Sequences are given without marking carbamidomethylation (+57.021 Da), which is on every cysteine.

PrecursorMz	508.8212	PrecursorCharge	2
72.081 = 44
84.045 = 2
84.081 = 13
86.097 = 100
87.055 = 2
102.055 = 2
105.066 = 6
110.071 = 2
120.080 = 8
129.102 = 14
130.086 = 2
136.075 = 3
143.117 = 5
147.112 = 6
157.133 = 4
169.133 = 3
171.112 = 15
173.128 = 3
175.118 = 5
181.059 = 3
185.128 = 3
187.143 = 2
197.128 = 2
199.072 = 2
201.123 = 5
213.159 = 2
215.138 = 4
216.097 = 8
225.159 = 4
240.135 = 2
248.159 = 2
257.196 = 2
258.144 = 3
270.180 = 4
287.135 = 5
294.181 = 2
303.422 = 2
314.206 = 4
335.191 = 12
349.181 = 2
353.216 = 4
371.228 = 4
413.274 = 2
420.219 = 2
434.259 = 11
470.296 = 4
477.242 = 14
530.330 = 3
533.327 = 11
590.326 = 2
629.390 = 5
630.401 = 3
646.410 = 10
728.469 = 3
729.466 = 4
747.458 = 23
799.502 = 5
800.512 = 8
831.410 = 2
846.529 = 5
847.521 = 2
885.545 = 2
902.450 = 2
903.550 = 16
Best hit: IGVTLVVSTK
Match confidence: 99%
Elemental formula: C46H85N11O14
Calculated mass: 1015.6277 Da
Mass error: +0.1 ppm
Intensity explained: 73%
Bonds covered: 9 of 9
From protein: Organic hydroperoxide resistance reductase B (BATR1942_04270, A0ABM5LV27)
Protein positions: 93-102
Protein's organism: Bacillus atrophaeus
Observed mass: 1015.628 Da
Order taken from the database: none
Fragment matches: 72.081 = immonium V, 84.081 = immonium K-NH3, 86.097 = immonium L/I, 129.102 = y1-H2O, 130.086 = y1-NH3, 143.117 = a2, 147.112 = y1, 171.112 = b2, 173.128 = int(VT-CO), 187.143 = int(TL-CO), 197.128 = int(TL-H2O), 201.123 = int(VT), 213.159 = int(LV), 215.138 = int(TL), 240.135 = int(GVT-H2O), 248.159 = y2, 258.144 = int(GVT), 270.180 = b3, 314.206 = int(VTL), 335.191 = y3, 353.216 = b4-H2O, 371.228 = b4, 413.274 = int(VTLV), 434.259 = y4, 533.327 = y5, 629.390 = y6-NH3, 646.410 = y6, 747.458 = y7, 846.529 = y8, 885.545 = y9-H2O, 903.550 = y9

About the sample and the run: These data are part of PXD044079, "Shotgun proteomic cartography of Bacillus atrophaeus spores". Species: Bacillus atrophaeus ATCC 9372. Conditions of this sample: strain: ATCC 9372; material: spores; extract: SDS-PAGE single band, trypsin digest. The sample was digested using trypsin. Instrument for these spectra: Q Exactive HF.